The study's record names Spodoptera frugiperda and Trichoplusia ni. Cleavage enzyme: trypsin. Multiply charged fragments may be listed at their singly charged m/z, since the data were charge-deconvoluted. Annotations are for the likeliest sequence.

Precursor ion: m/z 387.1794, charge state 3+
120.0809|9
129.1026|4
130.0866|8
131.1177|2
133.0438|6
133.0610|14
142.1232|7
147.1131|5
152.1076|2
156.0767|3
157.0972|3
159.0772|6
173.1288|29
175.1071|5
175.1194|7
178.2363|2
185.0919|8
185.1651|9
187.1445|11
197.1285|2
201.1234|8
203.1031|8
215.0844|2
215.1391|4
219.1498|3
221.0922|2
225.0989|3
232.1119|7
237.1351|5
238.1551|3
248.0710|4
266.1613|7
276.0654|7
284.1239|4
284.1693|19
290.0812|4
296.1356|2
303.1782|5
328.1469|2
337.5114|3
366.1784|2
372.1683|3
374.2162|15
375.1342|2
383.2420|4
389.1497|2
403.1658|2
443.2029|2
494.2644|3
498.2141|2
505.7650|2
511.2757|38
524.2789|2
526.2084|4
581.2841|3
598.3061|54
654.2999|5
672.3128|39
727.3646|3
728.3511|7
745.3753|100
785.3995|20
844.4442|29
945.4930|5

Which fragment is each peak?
{"y1 +K": 147.11, "y2 +H": 284.17, "y3 +V": 383.24, "y5 +C(cam)E": 672.31, "y6 +L": 785.40, "b2 +DC(cam)": 276.07, "b3 +V": 375.13, "y1-H2O": 129.10, "y1-NH3": 130.09, "y2-H2O": 266.16, "y5-H2O": 654.30, "y5-NH3++": 328.15, "a2": 248.07, "int. EVH": 366.18, "int. C(cam)EV": 389.15, "int. LC(cam)E": 403.17, "int. C(cam)EVH": 526.21, "immonium C(cam)": 133.04}

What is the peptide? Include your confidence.
DC(cam)VLC(cam)EVHK (prob. 0.99)

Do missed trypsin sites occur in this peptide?
None.

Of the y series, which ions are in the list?
y1, y2, y3, y5 and y6.

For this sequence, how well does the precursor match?
Theoretical m/z 387.1793; mass error +0.2 ppm.